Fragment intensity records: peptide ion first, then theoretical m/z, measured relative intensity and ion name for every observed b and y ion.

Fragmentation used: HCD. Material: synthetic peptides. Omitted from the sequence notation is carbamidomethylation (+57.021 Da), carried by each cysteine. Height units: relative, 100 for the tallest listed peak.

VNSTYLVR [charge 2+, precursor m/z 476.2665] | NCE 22
738.414:100% y6
214.119:62% b2
550.335:44% y4
852.457:30% y7
651.382:22% y5
387.271:16% y3
301.151:10% b3
175.119:8% y1
274.187:8% y2
426.732:7% y7++
369.711:2% y6++
402.198:2% b4
678.346:1% b6
565.262:1% b5
777.414:1% b7
275.671:1% y4++
326.195:1% y5++

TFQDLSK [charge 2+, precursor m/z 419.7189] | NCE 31
590.314:100% y5
234.145:64% y2
462.256:50% y4
347.229:47% y3
737.383:44% y6
147.113:28% y1
249.123:22% b2
369.195:10% y6++
492.209:3% b4
377.182:1% b3
295.661:1% y5++

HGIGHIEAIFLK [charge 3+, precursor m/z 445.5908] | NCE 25
408.212:100% b8++
502.252:90% b5
464.754:87% b9++
720.429:73% y6
251.630:64% b5++
538.288:47% b10++
599.353:45% y11++
147.113:41% y1
372.693:41% b7++
591.386:38% y5
308.172:30% b3
833.513:24% y7
928.500:20% b9
365.193:19% b4
407.265:15% y3
1075.568:15% b10
260.197:15% y2
417.260:14% y7++
815.416:11% b8
514.300:11% y9++
570.842:9% y10++
520.349:8% y4
594.830:7% b11++
195.088:6% b2
485.790:5% y8++
615.336:2% b6

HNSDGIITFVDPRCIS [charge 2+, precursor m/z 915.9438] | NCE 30
632.318:100% y5
1199.569:15% b11
110.071:15% imm(H)
252.109:14% b2
624.274:9% b6
737.358:8% b7
454.168:7% b4
1094.530:7% y9
1207.614:5% y10
511.190:4% b5
993.482:4% y8
838.405:4% b8
1579.778:3% y14
1084.542:3% b10